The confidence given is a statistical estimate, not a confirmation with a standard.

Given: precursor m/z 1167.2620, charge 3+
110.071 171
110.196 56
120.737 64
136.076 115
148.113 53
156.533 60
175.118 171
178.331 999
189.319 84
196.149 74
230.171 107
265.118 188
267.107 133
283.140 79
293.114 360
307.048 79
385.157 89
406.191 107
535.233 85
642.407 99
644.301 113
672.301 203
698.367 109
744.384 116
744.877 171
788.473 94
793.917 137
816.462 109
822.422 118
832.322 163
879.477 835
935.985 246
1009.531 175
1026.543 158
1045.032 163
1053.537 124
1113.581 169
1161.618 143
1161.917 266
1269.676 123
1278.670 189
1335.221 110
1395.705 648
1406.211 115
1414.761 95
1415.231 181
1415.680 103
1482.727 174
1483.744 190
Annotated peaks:
175.118	y1
879.477	y8
1026.543	y9
1113.581	y10
1395.705	y13
698.367	y13^2+
1482.727	y14
1414.761	y24^2+
293.114	b2
406.191	b3
535.233	b4
672.301	b5
832.322	b6
744.384	b10^2+
793.917	b11^2+
822.422	b12^2+
935.985	b14^2+
1009.531	b15^2+
1269.676	y22-NH3^2+
1406.211	y24-NH3^2+
265.118	a2
644.301	a5
267.107	int(EH)
283.140	int(PGQ)
110.071	immonium H
136.076	immonium Y
230.171	whole tag
Leading candidate: YEIEHC[+57.0215]LANK[+229.1629]VGLNFSPGQSFPASQAHLR [0.99]
Elemental formula: C153[13C]4H240N43[15N]O45S
Calculated monoisotopic mass: 3498.7669 Da
Precursor error: -0.8 ppm
Matched intensity: 60%
Source protein: Alpha-2-macroglobulin (A2M, Q7SIH1)
Position in protein: 558-586
Measured neutral mass: 3498.764 Da
Order not fixed by the main ion series: Y1-E2, L7-K10, L13-N14, P17-Q19, P22-L28

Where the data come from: Origin (species): Homo sapiens. Experimental condition: material: cultured cells. Protein digestion was performed with trypsin. Acquisition: HCD on Orbitrap Fusion Lumos.